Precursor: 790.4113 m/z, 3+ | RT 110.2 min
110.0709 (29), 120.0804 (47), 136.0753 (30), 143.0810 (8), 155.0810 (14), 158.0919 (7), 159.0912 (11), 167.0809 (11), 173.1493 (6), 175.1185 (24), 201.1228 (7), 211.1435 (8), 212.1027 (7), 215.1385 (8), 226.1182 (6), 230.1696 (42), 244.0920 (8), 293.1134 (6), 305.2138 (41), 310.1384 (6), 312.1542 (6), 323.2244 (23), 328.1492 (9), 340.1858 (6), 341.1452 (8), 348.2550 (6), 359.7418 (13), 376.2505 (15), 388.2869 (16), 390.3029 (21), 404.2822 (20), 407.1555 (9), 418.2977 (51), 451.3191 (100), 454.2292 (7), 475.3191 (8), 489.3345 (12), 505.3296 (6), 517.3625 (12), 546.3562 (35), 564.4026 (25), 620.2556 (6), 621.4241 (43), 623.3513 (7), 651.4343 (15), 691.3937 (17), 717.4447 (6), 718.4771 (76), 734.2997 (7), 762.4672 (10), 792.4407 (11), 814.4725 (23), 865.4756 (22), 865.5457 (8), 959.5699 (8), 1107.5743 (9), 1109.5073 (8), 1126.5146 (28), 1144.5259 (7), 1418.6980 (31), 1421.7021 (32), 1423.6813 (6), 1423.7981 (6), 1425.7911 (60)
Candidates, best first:
- AAESLADPTEYENLFPGLK(+304.21)	0.90
Formula: C101[13C]7H166N22[15N]2O35
Mass error: -0.1 ppm
Bond coverage: 6 of 18
Protein match: Coatomer subunit beta' (Copb2, O55029)
Organism: Mus musculus
Ions assigned: Imm-F = 120.0804, Imm-Y = 136.0753, b2 = 143.0810, whole tag = 305.2138, internal PTE-18 = 310.1384, internal PTE = 328.1492, b4-18 = 341.1452, y4^2+ = 359.7418, internal YEN = 407.1555, y1 = 451.3191, b5-18 = 454.2292, y2 = 564.4026, internal PTEYE = 620.2556, y3 = 621.4241, y4 = 718.4771, internal PTEYEN = 734.2997, y5 = 865.5457

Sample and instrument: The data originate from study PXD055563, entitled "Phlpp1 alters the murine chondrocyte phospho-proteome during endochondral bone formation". The sample is from Mus musculus. Conditions of this sample: material: chondrocytes; extract: total protein (unenriched); fraction: 09. Proteolysis was carried out with trypsin. Measurements were performed with Orbitrap Fusion Lumos as the instrument.